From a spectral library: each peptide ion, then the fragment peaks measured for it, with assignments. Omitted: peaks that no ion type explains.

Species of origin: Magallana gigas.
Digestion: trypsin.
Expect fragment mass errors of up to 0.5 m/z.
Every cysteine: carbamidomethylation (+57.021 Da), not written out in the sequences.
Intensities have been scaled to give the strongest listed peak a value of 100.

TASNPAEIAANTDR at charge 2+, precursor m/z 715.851
505.3:23 "y4"
525.3:11 "b6-NH3"
529.3:24 "y10 2+"
576.3:49 "y5"
647.3:68 "y6"
648.4:15 "y6 isotope"
653.3:14 "b7-H2O"
654.3:16 "b7-NH3"
671.4:16 "b7"
706.7:100 "prec-H2O 2+"
760.4:43 "y7"
761.4:13 "y7 isotope"
766.4:14 "b8-H2O"
784.4:20 "b8"
855.5:12 "b9"
889.4:24 "y8"
960.5:10 "y9"
1057.5:88 "y10"
1058.5:30 "y10 isotope"
Confidence: 90%